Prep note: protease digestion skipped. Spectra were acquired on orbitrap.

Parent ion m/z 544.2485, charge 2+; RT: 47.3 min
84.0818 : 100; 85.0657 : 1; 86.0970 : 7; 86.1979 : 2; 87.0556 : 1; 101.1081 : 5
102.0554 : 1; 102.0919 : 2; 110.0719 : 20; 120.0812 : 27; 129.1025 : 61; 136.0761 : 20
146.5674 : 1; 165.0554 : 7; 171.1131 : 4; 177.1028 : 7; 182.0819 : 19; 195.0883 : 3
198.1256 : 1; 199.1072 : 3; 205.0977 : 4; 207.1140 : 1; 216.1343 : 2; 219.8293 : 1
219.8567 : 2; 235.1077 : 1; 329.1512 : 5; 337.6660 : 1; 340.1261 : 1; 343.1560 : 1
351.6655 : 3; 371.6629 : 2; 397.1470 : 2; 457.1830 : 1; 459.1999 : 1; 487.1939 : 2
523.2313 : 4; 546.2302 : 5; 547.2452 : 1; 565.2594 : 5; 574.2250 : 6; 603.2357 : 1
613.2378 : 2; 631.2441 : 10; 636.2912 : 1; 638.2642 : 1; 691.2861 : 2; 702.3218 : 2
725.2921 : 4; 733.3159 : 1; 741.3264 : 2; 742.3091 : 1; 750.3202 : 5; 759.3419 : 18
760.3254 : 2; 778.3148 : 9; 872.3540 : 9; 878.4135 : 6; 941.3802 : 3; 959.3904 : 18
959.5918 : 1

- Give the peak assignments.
  - 182.08: y1
- 329.15: y2
- 523.23: y4
- 638.26: y5
- 725.29: y6
- 872.35: y7
- 959.39: y8
- 216.13: b2
- 565.26: b5
- 702.32: b6
- 351.67: b6^2+
- 759.34: b7
- 941.38: y8-H2O
- 198.13: b2-H2O
- 199.11: b2-NH3
- 547.25: b5-H2O
- 343.16: b6-NH3^2+
- 741.33: b7-H2O
- 742.31: b7-NH3
- 371.66: b7-NH3^2+
- 101.11: a1
- 340.13: int SDH
- 397.15: int SDHG
- 457.18: int DHGF
- 487.19: int FSDH
- 84.08: K-NH3 immonium
- 110.07: H immonium
- 120.08: F immonium
- 136.08: Y immonium

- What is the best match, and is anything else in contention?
  KSFSDHGFY - 99%

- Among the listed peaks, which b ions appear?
  b2, b5, b6 and b7.